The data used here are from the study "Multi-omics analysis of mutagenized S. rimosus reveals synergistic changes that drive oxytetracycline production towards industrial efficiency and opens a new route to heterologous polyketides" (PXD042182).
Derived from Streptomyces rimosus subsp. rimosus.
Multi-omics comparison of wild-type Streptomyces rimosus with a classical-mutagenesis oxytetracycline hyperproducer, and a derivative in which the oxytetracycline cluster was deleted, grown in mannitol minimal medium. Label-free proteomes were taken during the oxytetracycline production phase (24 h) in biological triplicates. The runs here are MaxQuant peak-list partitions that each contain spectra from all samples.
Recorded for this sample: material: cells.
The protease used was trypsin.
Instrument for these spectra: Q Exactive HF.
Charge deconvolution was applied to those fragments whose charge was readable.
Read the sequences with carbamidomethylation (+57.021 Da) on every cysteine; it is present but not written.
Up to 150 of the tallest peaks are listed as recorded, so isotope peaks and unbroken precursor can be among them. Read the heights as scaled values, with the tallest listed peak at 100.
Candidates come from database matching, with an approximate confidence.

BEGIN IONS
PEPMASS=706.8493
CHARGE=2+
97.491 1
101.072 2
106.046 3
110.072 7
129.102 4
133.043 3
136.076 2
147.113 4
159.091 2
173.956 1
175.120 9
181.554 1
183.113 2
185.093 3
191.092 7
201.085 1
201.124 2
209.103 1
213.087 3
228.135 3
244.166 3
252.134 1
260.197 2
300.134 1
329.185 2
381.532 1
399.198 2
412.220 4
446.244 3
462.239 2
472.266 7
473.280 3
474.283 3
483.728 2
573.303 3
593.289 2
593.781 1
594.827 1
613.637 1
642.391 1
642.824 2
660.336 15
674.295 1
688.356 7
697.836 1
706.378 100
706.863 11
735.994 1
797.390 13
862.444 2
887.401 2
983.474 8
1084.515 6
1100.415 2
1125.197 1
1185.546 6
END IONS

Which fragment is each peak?
| m/z | ion |
|---|---|
| 175.12 | y1 |
| 573.30 | y5 |
| 660.34 | y6 |
| 797.39 | y7 |
| 399.20 | y7²⁺ |
| 983.47 | y8 |
| 1084.52 | y9 |
| 593.29 | y10²⁺ |
| 642.82 | y11²⁺ |
| 228.14 | b3 |
| 329.19 | b4 |
| 483.73 | y8-NH3²⁺ |
| 412.22 | b5-H2O |
| 101.07 | a2 |
| 697.84 | prec-H2O²⁺ |
| 183.11 | internal-VT-H2O |
| 201.12 | internal-VT |
| 110.07 | immonium H |
| 159.09 | immonium W |

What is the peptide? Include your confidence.
GAVTTWHSTPAER - 99%

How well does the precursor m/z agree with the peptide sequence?
Calculated m/z: 706.8495; error: -0.3 ppm.

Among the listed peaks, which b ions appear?
b3 and b4.